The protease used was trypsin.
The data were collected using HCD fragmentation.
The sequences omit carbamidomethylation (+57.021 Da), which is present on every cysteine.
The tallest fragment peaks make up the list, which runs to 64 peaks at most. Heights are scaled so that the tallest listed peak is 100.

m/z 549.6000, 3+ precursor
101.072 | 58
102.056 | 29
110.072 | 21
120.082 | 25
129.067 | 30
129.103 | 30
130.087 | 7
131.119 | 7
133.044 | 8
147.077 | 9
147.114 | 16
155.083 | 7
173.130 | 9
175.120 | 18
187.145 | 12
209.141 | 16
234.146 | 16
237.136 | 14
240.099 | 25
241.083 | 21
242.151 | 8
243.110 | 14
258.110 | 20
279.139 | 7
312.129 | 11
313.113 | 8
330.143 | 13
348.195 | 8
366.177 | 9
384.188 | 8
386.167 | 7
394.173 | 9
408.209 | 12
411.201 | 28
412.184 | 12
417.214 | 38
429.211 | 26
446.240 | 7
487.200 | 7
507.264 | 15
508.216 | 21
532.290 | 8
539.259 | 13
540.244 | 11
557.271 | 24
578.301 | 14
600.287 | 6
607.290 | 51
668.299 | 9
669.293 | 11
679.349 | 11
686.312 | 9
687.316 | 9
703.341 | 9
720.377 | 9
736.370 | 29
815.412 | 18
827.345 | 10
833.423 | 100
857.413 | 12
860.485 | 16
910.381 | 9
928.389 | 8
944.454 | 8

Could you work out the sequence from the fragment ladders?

For the precursor at m/z 549.6000 in charge state 3+, the neutral mass is 1645.778 Da.

y series | from C-terminus | start H2O + H+ (19.018):
y1 147.114: +128.096 = K
y2 234.146: +87.032 = S
y4 507.264: +273.118 = a gap that could be C(+57.02) + L/I, or S + W
y5 578.301: +71.037 = A
y6 679.349: +101.048 = T
y7 736.370: +57.021 = G
y8 833.423: +97.053 = P
Delta (MH+ - last y): 813.36 = an unresolved gap

b series | from N-terminus | start H+ (1.007):
b2 243.110: +242.103 = a gap that could be N + Q
b3 330.143: +87.033 = S
b4 429.211: +99.068 = V
b5 557.271: +128.060 = Q
b6 686.312: +129.041 = E

b 686.312 plus y 833.423 differs from the neutral mass plus two protons by 128.06 = Q

Reading, N- to C-terminus: {242.103}SVQEQPGTA{273.118}SK (unresolved stretches are given as masses).

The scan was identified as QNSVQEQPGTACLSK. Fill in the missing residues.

- QN: calculated 242.102, observed 242.103
- C[+57.0215]L: calculated 273.115, observed 273.118
The whole peptide comes to 1645.773 Da, against 1645.778 measured.

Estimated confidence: 0.99
What each peak is: y1 at 147.114, y2 at 234.146, y4 at 507.264, y5 at 578.301, y6 at 679.349, y7 at 736.370, y8 at 833.423, y8(2+) at 417.214, b2 at 243.110, b3 at 330.143, b4 at 429.211, b5 at 557.271, b6 at 686.312, y1-H2O at 129.103, y1-NH3 at 130.087, y8-H2O at 815.412, y8-H2O(2+) at 408.209, y9-NH3 at 944.454, b3-H2O at 312.129, b3-NH3 at 313.113, b4-H2O at 411.201, b4-NH3 at 412.184, b5-H2O at 539.259, b5-NH3 at 540.244, b6-H2O at 668.299, b6-NH3 at 669.293, a1 at 101.072, int(PG) at 155.083, int(QE-H2O) at 240.099, int(QE) at 258.110, int(QPGT) at 384.188, int(QEQ) at 386.167, int(PGTAC) at 487.200, int(PGTACL) at 600.287, immonium E at 102.056, immonium C(cam) at 133.044